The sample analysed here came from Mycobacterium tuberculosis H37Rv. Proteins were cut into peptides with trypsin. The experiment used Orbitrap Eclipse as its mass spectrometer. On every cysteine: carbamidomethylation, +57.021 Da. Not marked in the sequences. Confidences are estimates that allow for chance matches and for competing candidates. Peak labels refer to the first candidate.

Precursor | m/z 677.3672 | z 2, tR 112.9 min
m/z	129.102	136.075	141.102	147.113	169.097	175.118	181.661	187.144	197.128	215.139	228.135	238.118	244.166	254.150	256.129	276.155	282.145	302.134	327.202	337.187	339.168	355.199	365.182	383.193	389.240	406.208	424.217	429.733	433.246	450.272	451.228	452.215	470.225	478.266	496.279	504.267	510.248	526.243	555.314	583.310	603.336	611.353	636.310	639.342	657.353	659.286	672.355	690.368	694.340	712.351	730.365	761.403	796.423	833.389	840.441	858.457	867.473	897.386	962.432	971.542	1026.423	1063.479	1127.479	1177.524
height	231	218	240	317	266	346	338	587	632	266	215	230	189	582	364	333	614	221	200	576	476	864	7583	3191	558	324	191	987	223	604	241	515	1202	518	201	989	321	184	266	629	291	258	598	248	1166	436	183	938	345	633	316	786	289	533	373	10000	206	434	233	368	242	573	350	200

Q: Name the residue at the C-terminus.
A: K (lysine).

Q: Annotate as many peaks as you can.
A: 147.113 y1 | 276.155 y2 | 389.240 y3 | 504.267 y4 | 603.336 y5 | 690.368 y6 | 761.403 y7 | 858.457 y8 | 429.733 y8^2 | 971.542 y9 | 282.145 b3 | 383.193 b4 | 496.279 b5 | 129.102 y1-H2O | 672.355 y6-H2O | 840.441 y8-H2O | 365.182 b4-H2O | 478.266 b5-H2O | 254.150 a3 | 355.199 a4 | 141.102 internal PA-CO | 169.097 internal PA | 187.144 internal LT-CO | 197.128 internal LT-H2O | 215.139 internal LT | 238.118 internal PAS-H2O | 256.129 internal PAS | 302.134 internal SVD | 470.225 internal PASVD | 583.310 internal PASVDL

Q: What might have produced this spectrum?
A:
#1 [-17.0265]-QGLTLPASVDLEK [high]
Likely also present: INTENM[+15.9949]GQFER, charge 2, m/z 677.81; its peaks: 175.118 y1 | 228.135 b2 | 451.228 y3 | 636.310 y5 | 897.386 y7 | 1127.479 y9